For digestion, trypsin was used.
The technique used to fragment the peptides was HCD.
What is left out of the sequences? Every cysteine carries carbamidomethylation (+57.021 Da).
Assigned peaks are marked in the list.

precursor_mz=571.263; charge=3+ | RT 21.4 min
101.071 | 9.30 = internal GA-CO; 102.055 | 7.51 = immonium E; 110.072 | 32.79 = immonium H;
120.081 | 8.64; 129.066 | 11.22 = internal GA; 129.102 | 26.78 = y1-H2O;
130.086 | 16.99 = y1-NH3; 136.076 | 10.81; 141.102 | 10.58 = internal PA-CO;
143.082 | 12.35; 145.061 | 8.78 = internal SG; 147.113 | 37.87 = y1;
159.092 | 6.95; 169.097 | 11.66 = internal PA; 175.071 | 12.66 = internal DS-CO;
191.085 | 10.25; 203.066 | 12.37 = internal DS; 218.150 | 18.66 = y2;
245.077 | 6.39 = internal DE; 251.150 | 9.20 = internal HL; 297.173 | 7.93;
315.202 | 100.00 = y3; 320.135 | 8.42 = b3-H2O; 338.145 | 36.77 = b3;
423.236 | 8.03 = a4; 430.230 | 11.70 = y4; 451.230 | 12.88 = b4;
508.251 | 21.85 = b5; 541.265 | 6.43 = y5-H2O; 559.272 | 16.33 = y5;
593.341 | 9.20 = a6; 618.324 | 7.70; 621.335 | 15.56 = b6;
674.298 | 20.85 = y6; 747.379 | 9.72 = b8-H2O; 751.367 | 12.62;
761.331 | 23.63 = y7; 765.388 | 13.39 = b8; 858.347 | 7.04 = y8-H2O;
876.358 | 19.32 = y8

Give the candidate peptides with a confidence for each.
AEHLGLSGADSDEDPAK
Certainty: near certain, 99%

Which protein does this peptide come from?
Protein cordon-bleu (Cobl, Q5NBX1), residues 262 to 278.

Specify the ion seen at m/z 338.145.
The ion at m/z 338.145 is b3, corresponding to the first 3 residues (AEH), charge 1+.

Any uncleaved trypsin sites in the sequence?
No, none.

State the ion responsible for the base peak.
m/z 315.202 is identified as y3, representing the last 3 residues (PAK), charge 1+.